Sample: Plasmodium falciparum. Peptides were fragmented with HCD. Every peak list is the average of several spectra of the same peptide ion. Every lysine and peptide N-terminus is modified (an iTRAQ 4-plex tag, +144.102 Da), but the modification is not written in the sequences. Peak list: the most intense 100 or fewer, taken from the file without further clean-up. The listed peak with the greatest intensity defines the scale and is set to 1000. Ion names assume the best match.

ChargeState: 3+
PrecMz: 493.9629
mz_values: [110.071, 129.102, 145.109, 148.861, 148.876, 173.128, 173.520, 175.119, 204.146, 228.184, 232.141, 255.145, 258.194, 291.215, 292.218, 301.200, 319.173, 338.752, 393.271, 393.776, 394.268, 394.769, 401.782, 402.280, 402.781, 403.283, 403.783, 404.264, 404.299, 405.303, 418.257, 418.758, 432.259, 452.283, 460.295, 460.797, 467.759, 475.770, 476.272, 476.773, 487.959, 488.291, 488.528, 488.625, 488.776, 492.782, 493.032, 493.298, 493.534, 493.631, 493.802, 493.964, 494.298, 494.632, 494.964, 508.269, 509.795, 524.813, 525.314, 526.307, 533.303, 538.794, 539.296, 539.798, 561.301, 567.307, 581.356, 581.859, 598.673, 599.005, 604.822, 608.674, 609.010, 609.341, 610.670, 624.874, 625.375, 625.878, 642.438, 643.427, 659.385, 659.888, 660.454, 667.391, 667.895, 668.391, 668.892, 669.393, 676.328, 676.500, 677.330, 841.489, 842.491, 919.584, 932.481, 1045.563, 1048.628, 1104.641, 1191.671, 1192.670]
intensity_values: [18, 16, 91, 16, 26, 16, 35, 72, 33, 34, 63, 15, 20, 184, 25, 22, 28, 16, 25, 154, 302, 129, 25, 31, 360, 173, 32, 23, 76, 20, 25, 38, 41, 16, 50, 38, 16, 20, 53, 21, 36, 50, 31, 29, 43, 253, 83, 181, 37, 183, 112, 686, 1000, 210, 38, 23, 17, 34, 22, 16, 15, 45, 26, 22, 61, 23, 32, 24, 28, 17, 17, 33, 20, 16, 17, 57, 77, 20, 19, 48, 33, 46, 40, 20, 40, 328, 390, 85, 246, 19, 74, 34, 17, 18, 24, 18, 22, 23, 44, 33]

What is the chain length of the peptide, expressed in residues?
The peptide is 9 residues long.

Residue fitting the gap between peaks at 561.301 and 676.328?
Delta = 115.027; match: aspartate (D) (residue mass 115.027).

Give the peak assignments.
y1 +K = 291.215, y2 +I = 404.299, y3 +K = 676.500, y3^2+ = 338.752, y4^2+ +Q = 402.781, y5 +D = 919.584, y5^2+ = 460.295, y6 +E = 1048.628, y6^2+ = 524.813, y7^2+ +L = 581.356, y8^2+ +S = 624.874, b1 +S = 232.141, b2 +S = 319.173, b3 +L = 432.259, b4 +E = 561.301, b5 +D = 676.328, b7^2+ +QK = 538.794, y4-NH3^2+ = 394.268, a1 = 204.146, a3 = 404.264, a4 = 533.303, precursor-H2O^3+ = 487.959, precursor-NH3^3+ = 488.291, precursor^3+ = 493.964, whole tag = 145.109, y1 13C = 292.218, y4-NH3^2+ 13C = 394.769, y4^2+ 13C = 403.283, y4^2+ 13C2 = 403.783, y2 13C = 405.303, y5^2+ 13C = 460.797, precursor-NH3^3+ 13C = 488.625, precursor^3+ 13C = 494.298, precursor^3+ 13C2 = 494.632, precursor^3+ 13C3 = 494.964, y6^2+ 13C = 525.314, b7^2+ 13C = 539.296, b7^2+ 13C2 = 539.798, y7^2+ 13C = 581.859, y8^2+ 13C = 625.375, y8^2+ 13C2 = 625.878, b5 13C = 677.330

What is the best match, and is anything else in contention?
SSLEDQKIK
Posterior probability: 0.99
Competing matches: -

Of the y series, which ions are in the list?
y1, y2, y3, y4, y5, y6, y7 and y8.

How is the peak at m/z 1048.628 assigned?
The signal at m/z 1048.628 corresponds to y6, namely the last 6 residues (EDQKIK), charge 1+.